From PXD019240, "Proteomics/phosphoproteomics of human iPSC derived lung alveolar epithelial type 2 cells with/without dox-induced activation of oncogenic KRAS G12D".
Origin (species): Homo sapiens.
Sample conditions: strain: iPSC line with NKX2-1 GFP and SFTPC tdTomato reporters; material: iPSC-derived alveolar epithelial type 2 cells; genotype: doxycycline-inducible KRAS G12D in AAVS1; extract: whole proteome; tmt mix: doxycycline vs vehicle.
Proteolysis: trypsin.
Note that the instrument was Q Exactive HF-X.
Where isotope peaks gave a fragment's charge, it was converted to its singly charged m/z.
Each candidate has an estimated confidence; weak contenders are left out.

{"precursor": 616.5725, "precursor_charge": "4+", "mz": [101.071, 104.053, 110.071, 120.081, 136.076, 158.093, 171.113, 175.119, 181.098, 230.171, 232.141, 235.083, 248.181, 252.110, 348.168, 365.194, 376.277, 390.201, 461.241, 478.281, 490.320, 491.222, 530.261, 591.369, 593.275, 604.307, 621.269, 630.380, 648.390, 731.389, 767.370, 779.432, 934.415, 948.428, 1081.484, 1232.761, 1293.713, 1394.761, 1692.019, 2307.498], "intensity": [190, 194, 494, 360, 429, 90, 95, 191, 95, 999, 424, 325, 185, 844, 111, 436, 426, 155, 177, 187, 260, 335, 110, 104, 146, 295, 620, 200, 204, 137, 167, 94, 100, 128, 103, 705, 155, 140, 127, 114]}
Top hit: NHILPPMDHSTISLQMGTNK[TMT6plex] (90%)
Monoisotopic mass: 2462.2613 Da
Mass error: -0.2 ppm
Matched intensity: 48%
From protein: Calponin-2 (CNN2, Q99439)
Measured neutral mass: 2462.261 Da
Order not shown by the fragments: N1-H2, P5-Q15
Marked peaks:
m/z 376.28: y1
m/z 490.32: y2
m/z 591.37: y3
m/z 648.39: y4
m/z 779.43: y5
m/z 252.11: b2
m/z 365.19: b3
m/z 478.28: b4
m/z 630.38: y4-H2O
m/z 235.08: b2-NH3
m/z 348.17: b3-NH3
m/z 101.07: imm. Q
m/z 104.05: imm. M
m/z 110.07: imm. H
m/z 230.17: cleaved tag